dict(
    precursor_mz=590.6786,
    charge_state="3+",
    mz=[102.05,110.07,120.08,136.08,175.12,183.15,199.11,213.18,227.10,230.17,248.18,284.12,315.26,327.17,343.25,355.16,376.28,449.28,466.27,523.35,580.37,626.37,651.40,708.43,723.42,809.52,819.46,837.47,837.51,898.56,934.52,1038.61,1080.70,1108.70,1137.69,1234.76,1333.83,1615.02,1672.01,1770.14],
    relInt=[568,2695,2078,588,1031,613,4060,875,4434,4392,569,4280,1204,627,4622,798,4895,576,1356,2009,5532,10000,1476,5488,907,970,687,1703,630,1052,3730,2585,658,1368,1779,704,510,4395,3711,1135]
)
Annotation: 376.28 = y(1), 523.35 = y(2), 580.37 = y(3), 651.40 = y(4), 708.43 = y(5), 837.47 = y(6), 934.52 = y(7), 343.25 = b(1), 626.37 = b(4), 723.42 = b(5), 819.46 = y(6)-18, 315.26 = a(1), 199.11 = PE-28 internal, 227.10 = PE internal, 284.12 = PEG internal, 355.16 = PEGA internal, 102.05 = imm(E), 120.08 = imm(F), 230.17 = intact tag
Rank 1: [TMT6plex]-LPEGPLPEGAGFK[TMT6plex] 99%
PTMs: a TMT 6/10/11-plex tag on the N-terminus and a TMT 6/10/11-plex tag on K13
Precursor error: +0.6 ppm
Intensity explained: 69%
Backbone bonds with an ion: 10 of 12
Source protein: Protein AHNAK2 (AHNAK2, Q8IVF2)
Residues: 1726-1738
Taxon: Homo sapiens
Neutral mass: 1769.014 Da

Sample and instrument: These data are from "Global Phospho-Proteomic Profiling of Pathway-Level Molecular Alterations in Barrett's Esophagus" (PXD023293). Taxon: Homo sapiens. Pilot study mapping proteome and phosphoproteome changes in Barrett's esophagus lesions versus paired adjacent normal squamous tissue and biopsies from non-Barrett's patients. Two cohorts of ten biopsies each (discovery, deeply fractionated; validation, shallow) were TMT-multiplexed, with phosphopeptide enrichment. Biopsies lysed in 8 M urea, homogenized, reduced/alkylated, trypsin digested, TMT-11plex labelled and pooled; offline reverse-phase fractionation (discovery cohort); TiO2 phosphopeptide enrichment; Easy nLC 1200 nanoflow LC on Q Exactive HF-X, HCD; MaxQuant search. Sample conditions: material: esophageal biopsy; multiplexed: Barrett's esophagus, paired adjacent normal and non-Barrett's control biopsies. Digestion of the proteins employed trypsin. The spectra were recorded on Q Exactive HF-X. These are deconvoluted peaks, so an ion of higher charge, the precursor included, can appear at its 1+ m/z.